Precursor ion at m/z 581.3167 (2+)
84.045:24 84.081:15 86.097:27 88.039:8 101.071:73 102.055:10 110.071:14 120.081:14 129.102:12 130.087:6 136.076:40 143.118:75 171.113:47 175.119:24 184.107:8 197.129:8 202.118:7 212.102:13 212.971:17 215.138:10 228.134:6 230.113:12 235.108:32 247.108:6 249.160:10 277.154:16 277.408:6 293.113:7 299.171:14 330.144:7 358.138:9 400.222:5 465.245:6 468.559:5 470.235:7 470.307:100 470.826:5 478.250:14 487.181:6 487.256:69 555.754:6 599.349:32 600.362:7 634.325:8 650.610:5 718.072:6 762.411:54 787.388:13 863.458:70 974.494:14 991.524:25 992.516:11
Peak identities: 84.05 = imm. E-H2O, 101.07 = imm. Q, 102.06 = imm. E, 136.08 = imm. Y, 143.12 = a2, 171.11 = b2, 175.12 = y1, 197.13 = int. PV, 202.12 = int. QT-CO, 212.10 = int. QT-H2O, 228.13 = int. VQ, 230.11 = int. QT, 293.11 = int. YE, 299.17 = b3, 400.22 = b4, 470.31 = y4, 487.26 = y8-H2O++, 599.35 = y5, 762.41 = y6, 863.46 = y7, 974.49 = y8-NH3, 991.52 = y8
Rank 1: AVQTYEPVVR
Est. probability: 99%
Modified residues: none; Molecular formula: C52H84N14O16; Calculated monoisotopic mass: 1160.6190 Da; Mass error: -0.1 ppm; Matched intensity: 70%; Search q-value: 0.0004; Protein: Junctional adhesion molecule A (F11R, Q9XT56); Position in protein: 29-38; Protein's organism: Bos taurus; Residues the ladder does not order: A1-V2, P7-V9

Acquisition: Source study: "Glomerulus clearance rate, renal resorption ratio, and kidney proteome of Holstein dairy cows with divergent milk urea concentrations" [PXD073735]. Biological source: Bos taurus. Conditions of this sample: strain: German Holstein; material: kidney cortex and medulla; medium: total mixed ration, 15% crude protein. The digesting enzyme was trypsin. MS/MS acquired on Q Exactive HF.